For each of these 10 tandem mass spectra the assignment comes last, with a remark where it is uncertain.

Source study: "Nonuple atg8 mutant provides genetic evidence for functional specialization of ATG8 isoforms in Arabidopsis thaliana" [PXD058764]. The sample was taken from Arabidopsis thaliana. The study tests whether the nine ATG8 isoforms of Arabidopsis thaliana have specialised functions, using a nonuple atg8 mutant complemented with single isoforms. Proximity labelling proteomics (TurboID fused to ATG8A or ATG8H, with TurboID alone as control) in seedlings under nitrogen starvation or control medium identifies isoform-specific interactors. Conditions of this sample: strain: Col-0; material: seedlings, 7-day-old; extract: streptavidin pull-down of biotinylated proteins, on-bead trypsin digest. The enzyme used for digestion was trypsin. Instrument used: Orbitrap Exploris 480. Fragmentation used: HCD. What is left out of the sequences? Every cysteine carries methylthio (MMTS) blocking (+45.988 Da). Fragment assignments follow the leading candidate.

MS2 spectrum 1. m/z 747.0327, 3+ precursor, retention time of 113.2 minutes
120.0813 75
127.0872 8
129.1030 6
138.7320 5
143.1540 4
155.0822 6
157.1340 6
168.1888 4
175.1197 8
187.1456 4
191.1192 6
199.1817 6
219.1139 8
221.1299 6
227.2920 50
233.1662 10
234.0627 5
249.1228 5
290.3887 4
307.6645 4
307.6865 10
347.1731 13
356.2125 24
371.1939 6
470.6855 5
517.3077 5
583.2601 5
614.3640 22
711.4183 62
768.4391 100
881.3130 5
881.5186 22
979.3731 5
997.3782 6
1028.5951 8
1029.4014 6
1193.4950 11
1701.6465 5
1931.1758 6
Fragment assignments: y1 +R 175.1197 | y5 517.3077 | y6 +P 614.3640 | y6 2+ 307.6865 | y7 +P 711.4183 | y7 2+ 356.2125 | y8 +G 768.4391 | y9 +I 881.5186 | y10 +F 1028.5951 | b2 +FA 219.1139 | b3 +Q 347.1731 | b9 997.3782 | b9-H2O 979.3731 | b11-H2O 1193.4950 | a2 191.1192 | int(GP-CO) 127.0872 | int(GP) 155.0822 | int(TF-CO) 221.1299 | int(TF) 249.1228 | imm F 120.0813
Leading candidate: FAQLCEDSGLTFIGPPASAIR
Confidence: 99%
Molecular formula: C99H155N25O30S2 | Theoretical neutral mass: 2238.0813 Da | Mass error: -2.2 ppm | Termini: one end was not made by the enzyme

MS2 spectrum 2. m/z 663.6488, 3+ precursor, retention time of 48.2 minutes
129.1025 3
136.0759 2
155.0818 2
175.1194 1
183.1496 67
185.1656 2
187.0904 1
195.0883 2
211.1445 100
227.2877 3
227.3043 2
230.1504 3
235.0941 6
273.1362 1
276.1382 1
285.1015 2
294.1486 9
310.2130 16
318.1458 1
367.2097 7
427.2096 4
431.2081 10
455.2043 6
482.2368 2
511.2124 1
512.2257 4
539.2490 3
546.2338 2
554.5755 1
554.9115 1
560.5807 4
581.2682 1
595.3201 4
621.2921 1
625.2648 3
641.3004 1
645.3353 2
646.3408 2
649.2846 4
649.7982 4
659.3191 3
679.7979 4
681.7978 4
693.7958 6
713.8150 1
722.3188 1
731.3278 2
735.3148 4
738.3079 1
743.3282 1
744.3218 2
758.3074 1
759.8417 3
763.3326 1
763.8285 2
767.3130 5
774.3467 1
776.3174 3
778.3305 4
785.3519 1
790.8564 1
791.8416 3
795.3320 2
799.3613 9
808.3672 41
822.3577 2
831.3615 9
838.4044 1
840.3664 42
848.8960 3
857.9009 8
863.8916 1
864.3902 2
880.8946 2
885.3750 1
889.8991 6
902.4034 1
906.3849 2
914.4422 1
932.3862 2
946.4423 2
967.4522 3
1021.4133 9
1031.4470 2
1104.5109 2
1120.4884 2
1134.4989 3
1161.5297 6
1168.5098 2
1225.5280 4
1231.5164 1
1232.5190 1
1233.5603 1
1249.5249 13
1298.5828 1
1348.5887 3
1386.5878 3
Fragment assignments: y2 +M[+15.9949]K 294.1486 | y3 +H 431.2081 | y4 +D 546.2338 | y5 +I 659.3191 | y6 +D 774.3467 | y7 +Q 902.4034 | y8 +E 1031.4470 | y9 +H 1168.5098 | y10 +G 1225.5280 | y11 2+ +H 681.7978 | y12 2+ +Y 763.3326 | y13 2+ +G 791.8416 | y14 2+ +P 840.3664 | y14 3+ 560.5807 | y15 2+ +V 889.8991 | y16 2+ +L 946.4423 | b2 +PL 211.1445 | b3 +V 310.2130 | y1-H2O 129.1025 | y2-CH4SO 230.1504 | y2-H2O 276.1382 | y3-CH4SO 367.2097 | y4-CH4SO 482.2368 | y5-CH4SO 595.3201 | y7-CH4SO 838.4044 | y7-NH3 885.3750 | y8-CH4SO 967.4522 | y9-CH4SO 1104.5109 | y10-CH4SO 1161.5297 | y11-CH4SO 1298.5828 | y11-CH4SO 2+ 649.7982 | y12-CH4SO 2+ 731.3278 | y13-CH4SO 2+ 759.8417 | y14-CH4SO 2+ 808.3672 | y14-H2O 2+ 831.3615 | y15-CH4SO 2+ 857.9009 | y15-H2O 2+ 880.8946 | y16-CH4SO 2+ 914.4422 | a2 183.1496 | int(PG) 155.0818 | int(HG) 195.0883 | int(HM[+15.9949]) 285.1015 | int(PGY) 318.1458 | int(PGYH) 455.2043 | int(PGYHG) 512.2257 | int(PGYHGH) 649.2846 | imm Y 136.0759 | y12 2+ 13C 763.8285
Leading candidate: PLVPGYHGHEQDIDHM[+15.9949]K
Confidence: 99%
Molecular formula: C87H129N25O27S | Theoretical neutral mass: 1987.9210 Da | Mass error: +1.8 ppm | Termini: one end was not made by the enzyme

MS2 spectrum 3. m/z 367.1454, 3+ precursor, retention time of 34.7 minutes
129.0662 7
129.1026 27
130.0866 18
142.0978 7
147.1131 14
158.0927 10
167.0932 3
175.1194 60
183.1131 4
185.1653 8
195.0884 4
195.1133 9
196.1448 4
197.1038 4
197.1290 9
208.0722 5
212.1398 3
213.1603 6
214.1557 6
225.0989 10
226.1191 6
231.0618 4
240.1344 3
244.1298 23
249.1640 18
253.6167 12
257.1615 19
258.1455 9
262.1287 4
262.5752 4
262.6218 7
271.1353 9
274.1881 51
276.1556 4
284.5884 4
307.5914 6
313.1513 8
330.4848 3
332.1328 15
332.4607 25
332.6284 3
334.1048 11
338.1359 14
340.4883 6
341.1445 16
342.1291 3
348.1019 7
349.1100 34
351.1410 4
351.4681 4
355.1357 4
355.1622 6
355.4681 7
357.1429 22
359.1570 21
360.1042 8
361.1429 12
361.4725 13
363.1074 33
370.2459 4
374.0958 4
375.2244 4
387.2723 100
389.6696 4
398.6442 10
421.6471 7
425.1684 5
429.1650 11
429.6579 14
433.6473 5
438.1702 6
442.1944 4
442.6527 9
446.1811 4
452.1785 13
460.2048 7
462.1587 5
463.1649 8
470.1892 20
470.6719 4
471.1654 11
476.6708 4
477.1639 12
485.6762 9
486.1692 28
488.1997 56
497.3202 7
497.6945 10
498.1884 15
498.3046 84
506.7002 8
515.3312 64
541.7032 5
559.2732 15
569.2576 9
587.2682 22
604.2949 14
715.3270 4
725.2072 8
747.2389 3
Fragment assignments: y1 +K 147.1131 | y2 +E 276.1556 | y3 +V 375.2244 | y7 2+ 438.1702 | y8 2+ +H 506.7002 | y8 3+ 338.1359 | b2 +SH 225.0989 | b3 +C 374.0958 | b6 +IAE[+37.9469] 725.2072 | b6 2+ 363.1074 | b8 2+ +VE 477.1639 | y1-H2O 129.1026 | y1-NH3 130.0866 | y2-H2O 258.1455 | y6-NH3 2+ 355.1622 | y7-H2O 2+ 429.1650 | y7-NH3 2+ 429.6579 | y8-H2O 2+ 497.6945 | y8-NH3 2+ 498.1884 | a2 197.1038 | prec-H2O 3+ 361.1429 | prec-NH3 3+ 361.4725
Leading candidate: SHCIAEVEK, carrying a calcium ion in place of two protons (+37.947 Da) at an undetermined site
Confidence: 90%
Source protein: Albumin (ALB, P02769)

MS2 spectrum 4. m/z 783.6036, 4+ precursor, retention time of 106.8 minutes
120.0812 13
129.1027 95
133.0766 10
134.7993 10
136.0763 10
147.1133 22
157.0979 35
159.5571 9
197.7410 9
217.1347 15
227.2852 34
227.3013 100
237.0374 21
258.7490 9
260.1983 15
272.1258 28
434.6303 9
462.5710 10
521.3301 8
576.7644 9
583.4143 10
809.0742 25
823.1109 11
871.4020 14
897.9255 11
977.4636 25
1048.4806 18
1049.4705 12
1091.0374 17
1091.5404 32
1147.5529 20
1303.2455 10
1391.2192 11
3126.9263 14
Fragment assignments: y1 +K 147.1133 | y2 +L 260.1983 | y9 1048.4806 | y10 +V 1147.5529 | y15 2+ 871.4020 | y17 2+ +IV 977.4636 | y20 2+ +GAV 1091.0374 | y22 3+ +PF 809.0742 | b2 +GV 157.0979 | b3 +D 272.1258 | a2 129.1027 | int(SC) 237.0374 | imm F 120.0812 | y20 2+ 13C 1091.5404
Leading candidate: GVDCGDGGPFGAVIVHN[+0.9840]NEVVASCHNMVLK
Confidence: 45%
Runners-up: GVDCGDGGPFGAVIVHNN[+0.9840]EVVASCHNMVLK 40%
Same sequence; the site is what is uncertain.
Source protein: Guanosine deaminase (GSDA, Q94BU8)

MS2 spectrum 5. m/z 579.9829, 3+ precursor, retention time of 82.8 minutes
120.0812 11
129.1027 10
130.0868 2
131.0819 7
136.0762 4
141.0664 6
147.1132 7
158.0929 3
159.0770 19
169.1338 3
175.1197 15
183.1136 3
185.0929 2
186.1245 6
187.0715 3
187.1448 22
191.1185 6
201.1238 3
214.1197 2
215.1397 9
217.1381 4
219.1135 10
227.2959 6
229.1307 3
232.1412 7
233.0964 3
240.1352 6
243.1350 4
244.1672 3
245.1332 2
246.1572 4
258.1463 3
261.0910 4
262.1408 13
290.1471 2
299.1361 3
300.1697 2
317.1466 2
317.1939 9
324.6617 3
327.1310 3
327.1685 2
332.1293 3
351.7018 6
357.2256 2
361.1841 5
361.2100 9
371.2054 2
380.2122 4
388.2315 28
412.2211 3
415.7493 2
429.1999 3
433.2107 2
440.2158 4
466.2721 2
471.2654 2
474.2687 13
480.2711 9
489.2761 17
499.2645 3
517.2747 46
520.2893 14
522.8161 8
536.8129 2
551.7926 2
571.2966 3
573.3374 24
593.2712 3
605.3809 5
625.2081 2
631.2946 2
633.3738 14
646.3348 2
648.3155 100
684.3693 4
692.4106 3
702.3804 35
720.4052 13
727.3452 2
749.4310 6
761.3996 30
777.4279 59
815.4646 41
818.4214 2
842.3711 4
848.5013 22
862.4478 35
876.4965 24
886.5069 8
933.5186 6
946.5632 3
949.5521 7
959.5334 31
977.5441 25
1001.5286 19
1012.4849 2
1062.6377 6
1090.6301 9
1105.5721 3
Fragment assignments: y1 +R 175.1197 | y2 +A 246.1572 | y3 +A 317.1939 | y4 +A 388.2315 | y5 +E 517.2747 | y6 +M 648.3155 | y6 2+ 324.6617 | y7 +I 761.3996 | y8 +T 862.4478 | y11 +SGV 1105.5721 | b3 +RLS 357.2256 | b4 +Y 520.2893 | b5 +L 633.3738 | b6 +S 720.4052 | b7 +G 777.4279 | b8 +V 876.4965 | b9 +T 977.5441 | b9 2+ 489.2761 | b10 +I 1090.6301 | y1-NH3 158.0929 | y2-NH3 229.1307 | y3-NH3 300.1697 | y4-NH3 371.2054 | y5-H2O 499.2645 | y6-NH3 631.2946 | b6-H2O 2+ 351.7018 | b7-H2O 2+ 380.2122 | b9-H2O 959.5334 | b9-H2O 2+ 480.2711 | b10-H2O 2+ 536.8129 | a5 605.3809 | a6 692.4106 | a7 749.4310 | a8 848.5013 | a9 949.5521 | a10 1062.6377 | int(LS-H2O) 183.1136 | int(TI-CO) 187.1448 | int(LS) 201.1238 | int(AAA) 214.1197 | int(TI) 215.1397 | int(IM-CO) 217.1381 | int(ME-CO) 233.0964 | int(LSG-H2O) 240.1352 | int(IM) 245.1332 | int(LSG) 258.1463 | int(ME) 261.0910 | int(MEA) 332.1293 | imm Y 136.0762
Leading candidate: RLSYLSGVTIMEAAAR
Confidence: 99%
Molecular formula: C75H128N22O23S | Theoretical neutral mass: 1736.9243 Da | Mass error: +1.5 ppm | Termini: one end was not made by the enzyme

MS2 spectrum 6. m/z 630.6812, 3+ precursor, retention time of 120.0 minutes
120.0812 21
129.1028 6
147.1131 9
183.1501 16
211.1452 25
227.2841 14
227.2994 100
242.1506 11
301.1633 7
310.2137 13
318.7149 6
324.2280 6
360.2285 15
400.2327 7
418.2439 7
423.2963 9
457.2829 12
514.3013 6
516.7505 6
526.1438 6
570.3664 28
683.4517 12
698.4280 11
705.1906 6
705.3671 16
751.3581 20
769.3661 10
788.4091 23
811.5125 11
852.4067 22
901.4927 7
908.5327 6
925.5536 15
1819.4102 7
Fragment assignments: none made
Leading candidate: none found

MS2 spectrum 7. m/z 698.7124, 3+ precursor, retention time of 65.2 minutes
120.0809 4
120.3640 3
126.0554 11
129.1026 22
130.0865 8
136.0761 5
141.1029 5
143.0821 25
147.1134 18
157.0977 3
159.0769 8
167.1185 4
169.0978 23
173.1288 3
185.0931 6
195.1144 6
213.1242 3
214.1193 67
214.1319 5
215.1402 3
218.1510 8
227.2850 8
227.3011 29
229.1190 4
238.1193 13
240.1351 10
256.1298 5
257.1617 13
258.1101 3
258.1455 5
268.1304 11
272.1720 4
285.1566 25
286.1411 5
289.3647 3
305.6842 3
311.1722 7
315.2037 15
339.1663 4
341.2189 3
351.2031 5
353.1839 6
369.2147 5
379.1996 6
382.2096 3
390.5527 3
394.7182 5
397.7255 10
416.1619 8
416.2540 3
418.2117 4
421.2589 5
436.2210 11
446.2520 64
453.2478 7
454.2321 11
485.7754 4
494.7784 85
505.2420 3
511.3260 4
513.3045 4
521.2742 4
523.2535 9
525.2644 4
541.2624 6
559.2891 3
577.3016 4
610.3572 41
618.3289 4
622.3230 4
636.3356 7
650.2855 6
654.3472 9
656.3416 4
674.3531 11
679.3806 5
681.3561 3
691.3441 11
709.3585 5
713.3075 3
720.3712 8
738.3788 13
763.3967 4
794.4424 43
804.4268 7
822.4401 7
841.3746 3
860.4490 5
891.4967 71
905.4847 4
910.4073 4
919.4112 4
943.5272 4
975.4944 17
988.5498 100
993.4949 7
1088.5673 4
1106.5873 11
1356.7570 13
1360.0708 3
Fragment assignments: y1 +K 147.1134 | y2 +A 218.1510 | y3 +P 315.2037 | y8 891.4967 | y8 2+ 446.2520 | y9 +P 988.5498 | y9 2+ 494.7784 | b2 +AS 159.0769 | b3 +V 258.1455 | y1-H2O 129.1026 | y1-NH3 130.0865 | y9-H2O 2+ 485.7754 | b3-H2O 240.1351 | b4-H2O 311.1722 | imm F 120.0809
Leading candidate: ASVASSTTLISSPSSRVFPAK selected as M+1
Confidence: 60%

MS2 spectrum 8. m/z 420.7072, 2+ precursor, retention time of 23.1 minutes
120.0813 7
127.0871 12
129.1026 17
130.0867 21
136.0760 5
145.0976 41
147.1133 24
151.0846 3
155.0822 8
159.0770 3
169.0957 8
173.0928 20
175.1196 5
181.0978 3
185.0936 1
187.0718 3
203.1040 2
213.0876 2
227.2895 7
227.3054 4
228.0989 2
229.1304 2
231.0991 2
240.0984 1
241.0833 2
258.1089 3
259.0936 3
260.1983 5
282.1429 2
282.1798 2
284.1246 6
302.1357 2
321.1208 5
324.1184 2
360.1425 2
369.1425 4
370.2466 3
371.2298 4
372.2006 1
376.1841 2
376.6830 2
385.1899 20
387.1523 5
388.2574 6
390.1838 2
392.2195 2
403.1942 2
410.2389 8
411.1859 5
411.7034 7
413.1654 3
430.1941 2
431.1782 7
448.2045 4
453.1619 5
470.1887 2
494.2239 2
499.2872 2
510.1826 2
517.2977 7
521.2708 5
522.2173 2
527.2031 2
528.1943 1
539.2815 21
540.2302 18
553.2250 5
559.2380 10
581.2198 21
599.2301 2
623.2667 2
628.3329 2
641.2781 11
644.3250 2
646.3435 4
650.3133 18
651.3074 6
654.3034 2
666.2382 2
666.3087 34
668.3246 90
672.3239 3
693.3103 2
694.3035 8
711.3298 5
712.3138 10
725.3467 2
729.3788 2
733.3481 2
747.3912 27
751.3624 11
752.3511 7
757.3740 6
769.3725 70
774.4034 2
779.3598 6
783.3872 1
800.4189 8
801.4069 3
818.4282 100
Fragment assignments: y1 +K 147.1133 | y2 +L 260.1983 | y3 +Q 388.2574 | y4 +E[+21.9819] 539.2815 | y5 +E 668.3246 | y6 +T 769.3725 | y6 2+ 385.1899 | b2 +AT 173.0928 | b3 +E 302.1357 | b4 +E[+21.9819] 453.1619 | b5 +Q 581.2198 | b6 +L 694.3035 | y1-H2O 129.1026 | y1-NH3 130.0867 | y3-H2O 370.2466 | y3-NH3 371.2298 | y4-H2O 521.2708 | y5-H2O 650.3133 | y6-H2O 751.3624 | y6-NH3 752.3511 | y6-H2O 2+ 376.1841 | b2-H2O 155.0822 | b3-H2O 284.1246 | a2 145.0976 | a5 553.2250 | a6 666.3087 | prec-H2O 2+ 411.7034 | int(TE-CO) 203.1040 | int(TE-H2O) 213.0876 | int(TE) 231.0991 | int(TEE[+21.9819]Q) 510.1826 | int(EE[+21.9819]QL) 522.2173
Leading candidate: ATEEQLK plus a sodium ion in place of a proton (+21.982 Da), site not determined
Confidence: 90%
Source protein: Albumin (ALB, P02769)

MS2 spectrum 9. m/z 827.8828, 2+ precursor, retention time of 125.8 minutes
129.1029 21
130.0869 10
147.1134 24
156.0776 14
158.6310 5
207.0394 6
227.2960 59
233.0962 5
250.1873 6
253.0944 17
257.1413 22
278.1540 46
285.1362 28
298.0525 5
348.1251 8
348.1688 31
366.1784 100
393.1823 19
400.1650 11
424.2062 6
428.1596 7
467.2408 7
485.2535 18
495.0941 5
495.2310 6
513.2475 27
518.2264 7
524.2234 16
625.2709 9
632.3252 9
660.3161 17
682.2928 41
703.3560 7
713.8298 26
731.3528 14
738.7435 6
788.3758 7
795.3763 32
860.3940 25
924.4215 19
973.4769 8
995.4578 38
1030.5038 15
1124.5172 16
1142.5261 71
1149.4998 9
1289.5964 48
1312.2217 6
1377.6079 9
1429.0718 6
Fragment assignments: y1 +K 147.1134 | y2 +M 278.1540 | y3 +D 393.1823 | y4 +M 524.2234 | y5 +T 625.2709 | y6 +G 682.2928 | y7 +L 795.3763 | y8 +E 924.4215 | y9 +A 995.4578 | y10 +F 1142.5261 | y11 +F 1289.5964 | y12 2+ +H 713.8298 | b3 +LDH 366.1784 | b4 +F 513.2475 | b5 +F 660.3161 | b6 +A 731.3528 | b7 +E 860.3940 | b8 +L 973.4769 | b9 +G 1030.5038 | b12 +TMD 1377.6079 | y1-H2O 129.1029 | y1-NH3 130.0869 | y10-H2O 1124.5172 | b3-H2O 348.1688 | a4 485.2535 | a5 632.3252 | a6 703.3560 | int(TM) 233.0962 | int(DH) 253.0944 | int(HF-CO) 257.1413 | int(HF) 285.1362 | int(TMD) 348.1251 | int(DHF) 400.1650
Leading candidate: LDHFFAELGTMDMK
Confidence: 99%
Molecular formula: C74H111N17O22S2 | Theoretical neutral mass: 1653.7531 Da | Mass error: -1.2 ppm | Termini: one end was not made by the enzyme

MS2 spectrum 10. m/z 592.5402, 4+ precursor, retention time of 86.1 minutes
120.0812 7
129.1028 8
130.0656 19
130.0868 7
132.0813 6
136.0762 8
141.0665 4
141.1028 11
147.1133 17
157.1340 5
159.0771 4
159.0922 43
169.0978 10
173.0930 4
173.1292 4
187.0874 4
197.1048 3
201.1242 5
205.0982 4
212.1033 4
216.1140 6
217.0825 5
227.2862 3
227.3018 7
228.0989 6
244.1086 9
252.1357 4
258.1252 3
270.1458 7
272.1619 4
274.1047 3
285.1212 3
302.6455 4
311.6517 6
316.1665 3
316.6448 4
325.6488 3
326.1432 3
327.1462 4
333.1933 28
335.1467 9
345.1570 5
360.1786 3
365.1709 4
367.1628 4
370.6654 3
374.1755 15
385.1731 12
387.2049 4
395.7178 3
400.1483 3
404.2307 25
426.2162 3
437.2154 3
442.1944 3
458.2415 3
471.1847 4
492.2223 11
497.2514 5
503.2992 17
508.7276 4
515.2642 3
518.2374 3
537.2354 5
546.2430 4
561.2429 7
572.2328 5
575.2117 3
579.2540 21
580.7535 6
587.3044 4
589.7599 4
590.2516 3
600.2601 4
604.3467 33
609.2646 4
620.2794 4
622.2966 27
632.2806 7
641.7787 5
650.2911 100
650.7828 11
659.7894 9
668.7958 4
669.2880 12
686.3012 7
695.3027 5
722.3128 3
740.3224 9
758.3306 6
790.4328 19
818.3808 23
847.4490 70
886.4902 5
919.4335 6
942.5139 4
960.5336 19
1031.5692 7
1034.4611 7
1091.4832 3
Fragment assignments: y1 +K 147.1133 | y2 +W 333.1933 | y3 +A 404.2307 | y4 +V 503.2992 | y5 +T 604.3467 | y6 +W 790.4328 | y6 2+ 395.7178 | y7 +G 847.4490 | y8 +L 960.5336 | y9 +A 1031.5692 | b4 492.2223 | b5 +S 579.2540 | b6 +A 650.2911 | b6 2+ 325.6488 | b7 2+ +P 374.1755 | b8 +A 818.3808 | b9 +T 919.4335 | b10 +D 1034.4611 | b11 +G 1091.4832 | b11 2+ 546.2430 | b12 2+ +S 589.7599 | b14 2+ +GT 668.7958 | y1-H2O 129.1028 | y1-NH3 130.0868 | y2-NH3 316.1665 | y3-NH3 387.2049 | y8-H2O 942.5139 | b2-NH3 197.1048 | b5-H2O 561.2429 | b6-H2O 632.2806 | b6-H2O 2+ 316.6448 | b7-H2O 2+ 365.1709 | b10-H2O 2+ 508.7276 | b11-H2O 2+ 537.2354 | b12-H2O 2+ 580.7535 | b13-H2O 2+ 609.2646 | b14-H2O 2+ 659.7894 | b15-H2O 2+ 695.3027 | a6 622.2966 | int(SA-H2O) 141.0665 | int(AP-CO) 141.1028 | int(SA) 159.0771 | int(AP) 169.0978 | int(AT) 173.0930 | int(TV-CO) 173.1292 | int(TV) 201.1242 | int(GW-CO) 216.1140 | int(TD) 217.0825 | int(GW) 244.1086 | int(PAT-H2O) 252.1357 | int(AW) 258.1252 | int(PAT) 270.1458 | int(TVA) 272.1619 | int(DSA) 274.1047 | int(GWT-H2O) 327.1462 | int(GWT) 345.1570 | int(PATD) 385.1731 | int(PATDG) 442.1944 | int(LGWT) 458.2415 | imm Y 136.0762 | imm W 159.0922
Leading candidate: GRYDSAPATDGSGTALGWTVAWK
Confidence: 99%
Molecular formula: C105H155N29O34 | Theoretical neutral mass: 2366.1291 Da | Mass error: +1.1 ppm | Source protein: Streptavidin (P22629) | Termini: one end was not made by the enzyme